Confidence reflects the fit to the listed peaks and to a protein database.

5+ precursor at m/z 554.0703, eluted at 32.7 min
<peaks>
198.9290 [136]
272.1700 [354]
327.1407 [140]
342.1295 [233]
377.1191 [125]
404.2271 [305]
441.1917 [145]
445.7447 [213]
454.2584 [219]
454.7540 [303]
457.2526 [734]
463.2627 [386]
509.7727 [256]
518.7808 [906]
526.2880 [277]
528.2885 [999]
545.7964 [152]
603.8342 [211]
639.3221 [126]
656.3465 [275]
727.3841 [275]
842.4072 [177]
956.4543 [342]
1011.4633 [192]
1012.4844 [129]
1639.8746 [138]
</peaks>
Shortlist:
  RKPAPAADTQAVAGAEEM[Oxidation]GGDAQAGQPR: very likely
Modifications: oxidation on M18
Formula: C112H184N38O42S
Intensity explained: 73%
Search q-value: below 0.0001
Source protein: Pseudouridine synthase (Rmet_2034, Q1LLR3)
Residues: 88-115
Matched peaks: 272.1700 = y2, 404.2271 = b8^2, 445.7447 = b9-H2O^2, 454.7540 = b9^2, 457.2526 = y4, 509.7727 = b10-H2O^2, 518.7808 = b10^2, 528.2885 = y5, 603.8342 = b12^2, 639.3221 = y6-NH3, 656.3465 = y6, 727.3841 = y7, 842.4072 = y8, 956.4543 = y10, 1011.4633 = b21-H2O^2

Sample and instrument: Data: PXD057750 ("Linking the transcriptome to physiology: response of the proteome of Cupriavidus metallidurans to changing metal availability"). Sample species: Cupriavidus metallidurans CH34. Recorded for this sample: medium: Tris-buffered mineral salt medium with sodium gluconate. enzyme=trypsin. The instrument was Orbitrap Exploris 480, and the fragmentation method was HCD.